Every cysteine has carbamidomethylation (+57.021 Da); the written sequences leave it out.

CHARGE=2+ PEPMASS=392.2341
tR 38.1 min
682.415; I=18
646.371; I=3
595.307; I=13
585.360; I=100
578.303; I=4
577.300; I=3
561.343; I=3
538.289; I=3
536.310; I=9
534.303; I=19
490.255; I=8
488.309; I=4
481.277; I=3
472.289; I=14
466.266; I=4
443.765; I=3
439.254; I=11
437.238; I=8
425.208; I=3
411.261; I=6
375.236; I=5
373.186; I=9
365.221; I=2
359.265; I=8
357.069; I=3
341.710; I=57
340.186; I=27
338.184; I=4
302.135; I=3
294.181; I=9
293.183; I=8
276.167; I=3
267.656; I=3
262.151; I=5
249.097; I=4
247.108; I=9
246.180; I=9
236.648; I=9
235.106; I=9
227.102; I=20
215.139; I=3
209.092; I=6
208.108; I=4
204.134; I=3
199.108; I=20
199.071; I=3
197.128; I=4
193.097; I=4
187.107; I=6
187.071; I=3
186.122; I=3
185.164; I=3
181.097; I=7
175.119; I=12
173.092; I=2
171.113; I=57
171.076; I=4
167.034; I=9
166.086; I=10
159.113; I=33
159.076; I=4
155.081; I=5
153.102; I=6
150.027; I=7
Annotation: 171.113 a2, 181.097 b2-H2O, 199.108 b2, 209.092 PE-H2O internal, 227.102 PE internal, 246.180 y2, 293.183 y5++, 340.186 PEI internal, 341.710 y6++, 359.265 y3, 425.208 b4, 437.238 PPEI internal, 439.254 PEIV internal, 488.309 y4, 536.310 PPEIV internal, 538.289 b5, 585.360 y5, 682.415 y6
Ranked matches:
- TPPEIVK (confidence 95%)
Modifications: none
Explained intensity: 57%
Bond coverage: 5 of 6
Protein's organism: Aquifex aeolicus
Neutral mass: 782.454 Da
Termini: one end was not made by the enzyme
Order not fixed by the main ion series: V6-K7

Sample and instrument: The biological source of the sample is Aquifex aeolicus. Recorded for this sample: strain: VF5; material: cells; medium: SME mineral medium with thiosulfate under H2/CO2; time: late exponential phase; extract: total protein extract (5% SDS), S-Trap digestion. The protein sample was treated with trypsin for digestion. Fragmentation was carried out by HCD, with Q Exactive as the instrument.